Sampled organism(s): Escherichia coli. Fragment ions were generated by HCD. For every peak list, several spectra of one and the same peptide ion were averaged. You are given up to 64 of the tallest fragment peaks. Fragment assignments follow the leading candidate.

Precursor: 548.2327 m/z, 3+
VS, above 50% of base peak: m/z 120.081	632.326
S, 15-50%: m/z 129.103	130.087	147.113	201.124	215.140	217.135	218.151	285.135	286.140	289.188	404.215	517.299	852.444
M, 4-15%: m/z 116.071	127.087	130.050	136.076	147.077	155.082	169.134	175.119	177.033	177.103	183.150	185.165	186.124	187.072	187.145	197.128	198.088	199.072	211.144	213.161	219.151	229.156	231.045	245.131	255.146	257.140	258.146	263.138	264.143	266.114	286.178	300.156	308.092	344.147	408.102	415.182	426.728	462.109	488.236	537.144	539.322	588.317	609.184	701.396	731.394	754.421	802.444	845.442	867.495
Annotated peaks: 147.113 = y1 +K, 218.151 = y2 +A, 289.188 = y3 +A, 404.215 = y4 +D, 517.299 = y5 +L, 632.326 = y6 +D, 731.394 = y7 +V, 845.442 = y8 +N, 537.144 = b3 +C(gsh)AG, 129.103 = y1-H2O, 130.087 = y1-NH3, 201.124 = y2-NH3, 462.109 = b2-H2O, 187.072 = internal DA, 300.156 = internal LDA, 344.147 = internal DLD, 415.182 = internal DLDA, 120.081 = imm. F, 219.151 = y2 M+1
Peptide: C(gsh)AGFNNVDLDAAK
Reliability: near certain
Also possible: none in contention
PTMs: glutathionylation on C1
Formula: C66H103N19O26S2
Share of listed intensity explained: 51%
Bond coverage: 9 of 12
Organism: Escherichia coli
Residues whose order the peaks leave open: C1-G3, F4-N5